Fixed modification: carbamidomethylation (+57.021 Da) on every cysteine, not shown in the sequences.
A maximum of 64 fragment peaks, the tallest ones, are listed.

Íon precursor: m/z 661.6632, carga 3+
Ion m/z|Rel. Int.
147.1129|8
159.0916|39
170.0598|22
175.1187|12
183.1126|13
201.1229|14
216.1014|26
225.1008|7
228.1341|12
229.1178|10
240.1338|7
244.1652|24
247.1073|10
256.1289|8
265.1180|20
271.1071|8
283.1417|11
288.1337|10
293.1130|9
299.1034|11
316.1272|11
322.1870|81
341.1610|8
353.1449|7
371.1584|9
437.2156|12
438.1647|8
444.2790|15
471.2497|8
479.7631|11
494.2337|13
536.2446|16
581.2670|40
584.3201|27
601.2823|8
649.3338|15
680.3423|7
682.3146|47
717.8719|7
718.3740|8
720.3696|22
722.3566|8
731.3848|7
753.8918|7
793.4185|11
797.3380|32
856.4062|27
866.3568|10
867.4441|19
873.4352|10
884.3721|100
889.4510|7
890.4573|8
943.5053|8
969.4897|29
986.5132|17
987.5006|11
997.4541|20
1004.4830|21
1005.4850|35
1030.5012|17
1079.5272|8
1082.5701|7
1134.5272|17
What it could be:
* (carb)-KTDLEKDIISDTSGDFR (99%)
Formula: C83H135N23O33 | Precursor mass error: +4.3 ppm | Matched intensity: 47%
Peak annotations: 884.3721 [y8] | 322.1870 [y2] | 682.3146 [y6] | 581.2670 [y5] | 797.3380 [y7] | 969.4897 [b8-NH3] | 856.4062 [b7-NH3] | 997.4541 [y9] | 986.5132 [b8] | 201.1229 [internal-IS] | 183.1126 [internal-IS-H2O] | 494.2337 [y4] | 175.1187 [y1] | 437.2156 [y3] | 866.3568 [y8-H2O] | 873.4352 [b7] | 229.1178 [internal-DL] | 371.1584 [b3-NH3] | 256.1289 [b2-NH3] | 1082.5701 [b9-NH3]

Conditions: Sampled organism(s): Homo sapiens. Fragmentation used: HCD.